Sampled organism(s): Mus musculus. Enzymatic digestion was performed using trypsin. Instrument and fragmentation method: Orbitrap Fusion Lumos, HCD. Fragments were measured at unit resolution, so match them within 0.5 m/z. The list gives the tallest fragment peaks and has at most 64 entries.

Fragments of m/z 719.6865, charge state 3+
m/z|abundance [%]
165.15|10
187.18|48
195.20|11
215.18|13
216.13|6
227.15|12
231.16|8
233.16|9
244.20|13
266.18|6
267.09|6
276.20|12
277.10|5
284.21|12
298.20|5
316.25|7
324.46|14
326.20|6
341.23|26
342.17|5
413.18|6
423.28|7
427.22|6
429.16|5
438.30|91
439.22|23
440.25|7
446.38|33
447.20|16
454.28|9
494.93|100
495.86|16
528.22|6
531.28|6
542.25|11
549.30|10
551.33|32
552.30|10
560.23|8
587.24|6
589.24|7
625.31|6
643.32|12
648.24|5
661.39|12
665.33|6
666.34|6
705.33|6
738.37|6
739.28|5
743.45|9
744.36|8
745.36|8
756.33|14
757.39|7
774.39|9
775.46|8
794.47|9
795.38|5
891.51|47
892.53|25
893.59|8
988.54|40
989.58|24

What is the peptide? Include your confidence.
- TLTETDLYCEPPEVQPPPK (prob. 0.99)

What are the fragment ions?
187.18	a2
215.18	b2
227.15	y2-NH3
244.20	y2
298.20	b3-H2O
316.25	b3
341.23	y3
427.22	b4-H2O
438.30	y4
439.22	y4 isotope
446.38	y8++
494.93	y9++
528.22	b5-H2O
549.30	y5-NH3
643.32	b6-H2O
661.39	b6
665.33	y6
756.33	b7-H2O
757.39	b7-H2O isotope
774.39	b7
794.47	y7
795.38	y7 isotope
891.51	y8
892.53	y8 isotope
988.54	y9
989.58	y9 isotope

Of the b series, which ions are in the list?
b2, b3, b6 and b7.